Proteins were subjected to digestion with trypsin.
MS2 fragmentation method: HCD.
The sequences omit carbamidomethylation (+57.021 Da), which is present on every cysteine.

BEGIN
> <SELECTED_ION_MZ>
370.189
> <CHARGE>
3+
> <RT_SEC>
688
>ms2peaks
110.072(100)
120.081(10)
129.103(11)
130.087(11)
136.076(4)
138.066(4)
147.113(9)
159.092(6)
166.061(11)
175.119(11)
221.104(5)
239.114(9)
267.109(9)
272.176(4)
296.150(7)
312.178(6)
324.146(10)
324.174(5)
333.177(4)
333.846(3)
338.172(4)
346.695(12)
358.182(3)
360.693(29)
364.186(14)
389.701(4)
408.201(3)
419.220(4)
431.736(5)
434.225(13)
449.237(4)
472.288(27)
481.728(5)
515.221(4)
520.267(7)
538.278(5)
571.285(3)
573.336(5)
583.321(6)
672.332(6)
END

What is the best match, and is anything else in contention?
HWLTHTGEK
Chance of being right: 0.99
Also possible: n/a

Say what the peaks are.
y(1) = 147.11, y(3) = 333.18, y(4) = 434.23, y(5) = 571.29, y(6) = 672.33, b(2) = 324.15, b(4) = 538.28, b(5)^2+ = 338.17, b(8)^2+ = 481.73, y(1)-H2O = 129.10, y(1)-NH3 = 130.09, b(3)-H2O = 419.22, b(4)-H2O = 520.27, b(7)-H2O^2+ = 408.20, a(2) = 296.15, precursor-H2O^3+ = 364.19, int. TH-H2O = 221.10, int. TH = 239.11, immonium H = 110.07, immonium W = 159.09

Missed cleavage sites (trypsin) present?
No, none.

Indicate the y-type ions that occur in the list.
y1, y3, y4, y5 and y6.